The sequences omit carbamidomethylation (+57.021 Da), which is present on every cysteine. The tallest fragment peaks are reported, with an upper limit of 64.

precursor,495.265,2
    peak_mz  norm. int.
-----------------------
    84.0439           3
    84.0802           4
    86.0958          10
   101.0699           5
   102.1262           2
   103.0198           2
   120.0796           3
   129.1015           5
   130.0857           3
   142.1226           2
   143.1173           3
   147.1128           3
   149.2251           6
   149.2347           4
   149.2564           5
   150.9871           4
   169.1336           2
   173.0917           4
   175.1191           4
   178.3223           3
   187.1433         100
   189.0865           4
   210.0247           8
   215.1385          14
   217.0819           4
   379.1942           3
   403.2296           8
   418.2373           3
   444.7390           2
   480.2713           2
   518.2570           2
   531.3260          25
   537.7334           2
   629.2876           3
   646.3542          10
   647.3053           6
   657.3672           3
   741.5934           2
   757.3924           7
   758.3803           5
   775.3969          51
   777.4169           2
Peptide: TIEDLRDK
Certainty: toss-up
Lower-ranked matches: TIEDLRN[Deamidated]K, long shot
Identified fragments, taking the likeliest candidate:
* 147.11 = y1 +K
* 418.24 = y3 +RD
* 531.33 = y4 +L
* 646.35 = y5 +D
* 775.40 = y6 +E
* 444.74 = y7^2 +I
* 215.14 = b2 +TI
* 129.10 = y1-H2O
* 130.09 = y1-NH3
* 757.39 = y6-H2O
* 758.38 = y6-NH3
* 379.19 = y6-H2O^2
* 187.14 = a2
* 84.04 = imm(E-H2O)
* 84.08 = imm(K-NH3)
* 86.10 = imm(L/I)

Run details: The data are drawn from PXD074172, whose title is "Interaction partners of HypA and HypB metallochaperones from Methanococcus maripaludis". The specimen is from Methanococcus maripaludis. Sample details: material: Strep-Tactin affinity-purified protein complexes. The sample was digested using trypsin. The mass spectrometer used for acquisition was Orbitrap Fusion Lumos.